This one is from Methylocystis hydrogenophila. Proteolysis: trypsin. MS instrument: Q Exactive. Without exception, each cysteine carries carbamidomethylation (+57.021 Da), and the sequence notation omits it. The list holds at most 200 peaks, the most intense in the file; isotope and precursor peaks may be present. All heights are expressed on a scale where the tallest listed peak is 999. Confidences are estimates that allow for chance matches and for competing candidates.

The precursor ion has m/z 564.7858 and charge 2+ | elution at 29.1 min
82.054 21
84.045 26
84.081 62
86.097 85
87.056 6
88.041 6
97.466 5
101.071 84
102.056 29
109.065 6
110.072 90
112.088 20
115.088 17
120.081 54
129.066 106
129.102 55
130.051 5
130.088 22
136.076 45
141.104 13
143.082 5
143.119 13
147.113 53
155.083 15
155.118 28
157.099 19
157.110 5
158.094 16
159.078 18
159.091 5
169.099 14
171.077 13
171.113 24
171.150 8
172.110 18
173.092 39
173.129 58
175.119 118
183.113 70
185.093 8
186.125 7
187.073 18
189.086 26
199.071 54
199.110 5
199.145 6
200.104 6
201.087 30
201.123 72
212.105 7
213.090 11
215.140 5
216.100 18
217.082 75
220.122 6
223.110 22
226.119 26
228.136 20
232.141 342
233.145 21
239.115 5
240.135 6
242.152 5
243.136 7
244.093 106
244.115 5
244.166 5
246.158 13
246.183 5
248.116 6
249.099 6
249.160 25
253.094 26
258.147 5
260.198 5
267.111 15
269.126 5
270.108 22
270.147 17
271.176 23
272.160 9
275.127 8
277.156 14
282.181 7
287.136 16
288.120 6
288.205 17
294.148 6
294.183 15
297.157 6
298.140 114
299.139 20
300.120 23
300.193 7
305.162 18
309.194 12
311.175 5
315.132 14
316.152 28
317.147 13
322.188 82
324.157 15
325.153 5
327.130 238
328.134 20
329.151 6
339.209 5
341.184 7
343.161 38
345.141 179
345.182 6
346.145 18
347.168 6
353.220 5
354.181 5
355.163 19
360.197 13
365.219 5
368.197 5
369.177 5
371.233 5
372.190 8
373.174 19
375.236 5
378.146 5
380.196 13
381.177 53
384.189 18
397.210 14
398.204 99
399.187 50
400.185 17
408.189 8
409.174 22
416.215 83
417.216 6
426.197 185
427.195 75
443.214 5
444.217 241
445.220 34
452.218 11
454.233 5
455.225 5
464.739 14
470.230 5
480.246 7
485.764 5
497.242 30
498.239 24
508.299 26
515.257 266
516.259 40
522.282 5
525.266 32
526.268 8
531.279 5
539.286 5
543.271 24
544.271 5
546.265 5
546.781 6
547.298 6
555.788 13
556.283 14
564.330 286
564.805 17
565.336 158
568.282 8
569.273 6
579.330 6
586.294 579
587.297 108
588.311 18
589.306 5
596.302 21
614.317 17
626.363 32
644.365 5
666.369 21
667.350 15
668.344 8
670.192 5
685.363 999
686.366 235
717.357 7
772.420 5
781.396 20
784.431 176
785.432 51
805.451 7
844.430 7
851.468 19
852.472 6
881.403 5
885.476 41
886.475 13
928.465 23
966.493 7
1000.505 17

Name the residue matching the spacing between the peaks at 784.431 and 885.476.
Here the gap is 101.045, a match for threonine (T) with its residue mass of 101.048.

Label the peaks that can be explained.
mz,ion
175.119,y1 +R
232.141,y2 +G
347.168,y3 +D
515.257,y5 +AP
586.294,y6 +A
784.431,y8 +VV
885.476,y9 +T
1000.505,y10 +D
129.066,b2 +GA
244.093,b3 +D
345.141,b4 +T
614.317,b7 +VVA
157.110,y1-H2O
158.094,y1-NH3
497.242,y5-H2O
568.282,y6-H2O
569.273,y6-NH3
327.130,b4-H2O
426.197,b5-H2O
525.266,b6-H2O
596.302,b7-H2O
101.071,a2
216.100,a3
317.147,a4
115.088,AA-CO internal
141.104,AP-CO internal
143.082,AA internal
143.119,VA-CO internal
159.078,AD-CO internal
169.099,AP internal
171.113,VA internal
171.150,VV-CO internal
173.129,TV-CO internal
183.113,TV-H2O internal
187.073,AD internal
189.086,DT-CO internal
199.071,DT-H2O internal
199.145,VV internal
201.123,TV internal
217.082,DT internal
240.135,AAP internal
242.152,VAA internal
270.108,PDG internal
282.181,TVV-H2O internal
288.120,ADT internal
298.140,DTV-H2O internal
300.193,TVV internal
316.152,DTV internal
355.163,AAPD internal
88.041,imm(D)
112.088,imm(R-NH3)
233.145,y2 13C
328.134,b4-H2O 13C
346.145,b4 13C
516.259,y5 13C
526.268,b6-H2O 13C
587.297,y6 13C
785.432,y8 13C
886.475,y9 13C

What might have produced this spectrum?
GADTVVAAPDGR
Confidence in the match: very strong

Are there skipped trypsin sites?
No missed cleavages.

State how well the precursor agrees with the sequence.
The calculated m/z comes out at 564.7858, for an error of 0.0 ppm.

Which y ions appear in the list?
y1, y2, y3, y5, y6, y8, y9 and y10.